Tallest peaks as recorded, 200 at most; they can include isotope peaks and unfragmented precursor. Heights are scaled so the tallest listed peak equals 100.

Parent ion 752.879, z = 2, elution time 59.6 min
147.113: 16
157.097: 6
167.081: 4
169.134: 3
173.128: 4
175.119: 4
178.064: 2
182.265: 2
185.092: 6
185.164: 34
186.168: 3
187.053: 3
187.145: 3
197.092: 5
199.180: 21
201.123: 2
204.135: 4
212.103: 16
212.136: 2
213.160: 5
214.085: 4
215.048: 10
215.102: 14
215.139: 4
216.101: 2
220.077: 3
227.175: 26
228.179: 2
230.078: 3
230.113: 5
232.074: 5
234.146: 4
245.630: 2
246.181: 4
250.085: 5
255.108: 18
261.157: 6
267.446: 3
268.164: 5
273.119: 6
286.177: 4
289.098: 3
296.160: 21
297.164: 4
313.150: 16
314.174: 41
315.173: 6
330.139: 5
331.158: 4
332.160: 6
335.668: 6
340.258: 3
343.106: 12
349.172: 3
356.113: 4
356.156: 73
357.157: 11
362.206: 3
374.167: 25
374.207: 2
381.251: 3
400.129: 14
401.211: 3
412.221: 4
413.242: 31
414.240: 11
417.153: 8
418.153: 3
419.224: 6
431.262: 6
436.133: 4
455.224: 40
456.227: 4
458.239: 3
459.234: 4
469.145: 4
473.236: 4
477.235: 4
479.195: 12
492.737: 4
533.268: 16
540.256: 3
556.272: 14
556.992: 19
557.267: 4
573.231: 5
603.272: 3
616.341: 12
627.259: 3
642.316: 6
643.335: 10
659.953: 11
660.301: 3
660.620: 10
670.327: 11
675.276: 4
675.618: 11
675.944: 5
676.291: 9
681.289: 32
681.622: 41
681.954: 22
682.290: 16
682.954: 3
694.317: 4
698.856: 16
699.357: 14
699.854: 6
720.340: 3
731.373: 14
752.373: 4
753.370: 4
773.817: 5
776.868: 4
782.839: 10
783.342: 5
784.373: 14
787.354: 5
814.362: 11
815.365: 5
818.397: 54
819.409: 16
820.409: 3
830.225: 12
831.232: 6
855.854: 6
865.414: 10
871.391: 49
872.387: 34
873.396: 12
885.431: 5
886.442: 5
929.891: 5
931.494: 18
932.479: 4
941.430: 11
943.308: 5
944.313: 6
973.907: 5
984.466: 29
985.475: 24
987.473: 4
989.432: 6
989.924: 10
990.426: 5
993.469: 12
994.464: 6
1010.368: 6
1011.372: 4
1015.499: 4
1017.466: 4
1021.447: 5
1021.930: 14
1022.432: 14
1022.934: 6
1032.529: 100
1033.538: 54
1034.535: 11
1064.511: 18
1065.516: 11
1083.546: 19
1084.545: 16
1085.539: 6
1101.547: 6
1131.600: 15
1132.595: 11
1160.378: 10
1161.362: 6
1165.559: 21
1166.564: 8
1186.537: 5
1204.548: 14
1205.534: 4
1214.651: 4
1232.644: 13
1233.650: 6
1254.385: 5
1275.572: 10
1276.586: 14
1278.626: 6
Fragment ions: 147.113: y1 +K | 246.181: y2 +V | 431.262: y4 +NA | 616.341: y6 +NA | 731.373: y7 +D | 818.397: y8 +S | 931.494: y9 +I | 1032.529: y10 +T | 1131.600: y11 +V | 1232.644: y12 +T | 273.119: b2 +[+43.0058]-TQ | 374.167: b3 +T | 473.236: b4 +V | 414.240: y4-NH3 | 1015.499: y10-NH3 | 1214.651: y12-H2O | 255.108: b2-H2O | 356.156: b3-H2O | 455.224: b4-H2O | 556.272: b5-H2O | 357.157: b3-H2O iso1 | 456.227: b4-H2O iso1 | 1033.538: y10 iso1 | 1034.535: y10 iso2 | 1132.595: y11 iso1 | 1233.650: y12 iso1
Proposed peptide: [+43.0058]-TQTVTISDNANAVK (90%)
Chemical formula: C61H105N19O25 | Calculated monoisotopic mass: 1503.7529 Da | Intensity explained: 29% | Protein: Protein 4.1 (EPB41, P11171) | Position in protein: 734-747 | Species: Homo sapiens | Stretches of unproven order: T1-Q2, N9-A10, N11-A12

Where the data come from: The sample was prepared from Homo sapiens. Sample details: strain: NB4; material: cells; medium: RPMI-1640; method: label-free nanoLC-MS/MS, Q Exactive, Top10 HCD. Enzyme: trypsin. Fragmentation | HCD.